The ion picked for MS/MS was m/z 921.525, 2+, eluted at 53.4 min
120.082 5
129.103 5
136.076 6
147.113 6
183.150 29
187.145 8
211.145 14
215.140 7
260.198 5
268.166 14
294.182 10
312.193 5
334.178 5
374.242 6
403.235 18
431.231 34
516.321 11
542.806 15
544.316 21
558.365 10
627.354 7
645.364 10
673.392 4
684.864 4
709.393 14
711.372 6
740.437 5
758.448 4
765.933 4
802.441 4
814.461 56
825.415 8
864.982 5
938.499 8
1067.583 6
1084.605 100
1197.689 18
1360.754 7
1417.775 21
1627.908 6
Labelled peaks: 147.113 = y1 +K, 260.198 = y2 +L, 374.242 = y3 +N, 558.365 = y5 +AL, 673.392 = y6 +D, 802.441 = y7 +E, 1084.605 = y9 +PK(+57.02), 542.806 = y9++, 1197.689 = y10 +I, 1360.754 = y11 +Y, 1417.775 = y12 +G, 709.393 = y12++, 765.933 = y13++ +I, 1627.908 = y14 +P, 814.461 = y14++, 864.982 = y15++ +T, 215.140 = b2 +LT, 312.193 = b3 +P, 645.364 = b6 +IGY, 758.448 = b7 +I, 129.103 = y1-H2O, 1067.583 = y9-NH3, 294.182 = b3-H2O, 627.354 = b6-H2O, 740.437 = b7-H2O, 187.145 = a2, 183.150 = int PI-CO, 211.145 = int PI, 268.166 = int PIG, 334.178 = int IGY, 431.231 = int PIGY, 544.316 = int PIGYI, 711.372 = int PK(+57.02)EDAL, 136.076 = imm Y
Putative IDs:
1. LTPIGYIPK(+57.02)EDALNLK (favoured, 65%)
2. LTPIGYIPKE(+57.02)DALNLK (outside chance, 5%)
These differ only in where the modification sits.
Observed mass: 1841.035 Da

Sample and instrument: Source organism: Homo sapiens. Protease used: trypsin. Spectra from Q Exactive, fragmentation method HCD.